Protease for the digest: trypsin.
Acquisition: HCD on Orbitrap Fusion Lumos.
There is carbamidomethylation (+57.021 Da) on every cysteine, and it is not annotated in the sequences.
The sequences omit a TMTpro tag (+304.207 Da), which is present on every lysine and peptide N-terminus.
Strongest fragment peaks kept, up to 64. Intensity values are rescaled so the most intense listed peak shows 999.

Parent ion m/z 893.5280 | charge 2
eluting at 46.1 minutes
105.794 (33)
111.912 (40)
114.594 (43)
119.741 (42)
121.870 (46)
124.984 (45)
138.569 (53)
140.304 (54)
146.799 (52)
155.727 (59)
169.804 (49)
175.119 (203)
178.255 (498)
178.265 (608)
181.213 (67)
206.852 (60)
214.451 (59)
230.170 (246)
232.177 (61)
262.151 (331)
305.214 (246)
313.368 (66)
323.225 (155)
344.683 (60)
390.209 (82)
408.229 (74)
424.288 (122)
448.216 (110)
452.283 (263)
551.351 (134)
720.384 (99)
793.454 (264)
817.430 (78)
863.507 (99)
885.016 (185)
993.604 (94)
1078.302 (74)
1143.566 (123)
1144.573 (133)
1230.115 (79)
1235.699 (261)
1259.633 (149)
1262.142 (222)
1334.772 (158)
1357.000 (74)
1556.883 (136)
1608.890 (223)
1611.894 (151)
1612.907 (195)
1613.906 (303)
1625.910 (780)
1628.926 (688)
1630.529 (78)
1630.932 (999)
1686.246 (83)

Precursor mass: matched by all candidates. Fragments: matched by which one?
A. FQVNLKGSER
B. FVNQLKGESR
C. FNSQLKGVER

Answer: B (FVNQLKGESR).

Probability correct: 99%
Peaks accounted for: 262.151 is y2, 793.454 is b4, 452.283 is b1, 1235.699 is y8, 305.214 is intact tag, 175.119 is y1, 885.016 is parent-NH3²⁺, 1334.772 is y9, 551.351 is b2, 424.288 is a1, 448.216 is y4, 993.604 is y6